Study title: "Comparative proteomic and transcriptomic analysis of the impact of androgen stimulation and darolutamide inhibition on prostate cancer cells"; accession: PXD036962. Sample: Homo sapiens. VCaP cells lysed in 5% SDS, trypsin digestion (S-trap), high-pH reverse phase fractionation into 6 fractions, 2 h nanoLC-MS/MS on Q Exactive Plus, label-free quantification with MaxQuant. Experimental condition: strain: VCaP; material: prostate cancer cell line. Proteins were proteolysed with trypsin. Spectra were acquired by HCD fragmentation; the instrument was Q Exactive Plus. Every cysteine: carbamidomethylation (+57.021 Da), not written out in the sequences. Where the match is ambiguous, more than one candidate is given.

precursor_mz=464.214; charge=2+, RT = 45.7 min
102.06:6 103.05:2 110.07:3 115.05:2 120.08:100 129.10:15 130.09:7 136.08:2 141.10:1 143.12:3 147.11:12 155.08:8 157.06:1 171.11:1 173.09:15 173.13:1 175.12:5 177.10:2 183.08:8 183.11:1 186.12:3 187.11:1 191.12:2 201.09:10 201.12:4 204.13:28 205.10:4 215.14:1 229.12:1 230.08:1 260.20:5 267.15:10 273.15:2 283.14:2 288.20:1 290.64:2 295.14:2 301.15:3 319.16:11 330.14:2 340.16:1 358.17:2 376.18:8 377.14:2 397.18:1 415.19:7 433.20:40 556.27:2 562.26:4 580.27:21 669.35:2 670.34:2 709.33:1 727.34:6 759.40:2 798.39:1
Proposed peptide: EAFFGGN(+0.98)GK - 99%
Mods: deamidation on N7; From protein: Zinc finger CCCH domain-containing protein 7A (ZC3H7A, Q8IWR0); Position in protein: 544-552; Species: Homo sapiens; Order taken from the database: E1-A2
Fragment assignments: 102.06 is a1, 115.05 is int GG, 120.08 is immonium F, 129.10 is y1-H2O, 130.09 is y1-NH3, 147.11 is y1, 173.09 is a2, 177.10 is int FG-CO, 183.08 is b2-H2O, 186.12 is y2-H2O, 187.11 is y2-NH3, 201.09 is b2, 204.13 is y2, 205.10 is int FG, 230.08 is int GGN(+0.98), 267.15 is int FF-CO, 290.64 is y6²⁺, 295.14 is int FF, 301.15 is y3-H2O, 319.16 is y3, 330.14 is b3-H2O, 358.17 is y4-H2O, 376.18 is y4, 377.14 is int FGGN(+0.98), 433.20 is y5, 580.27 is y6, 727.34 is y7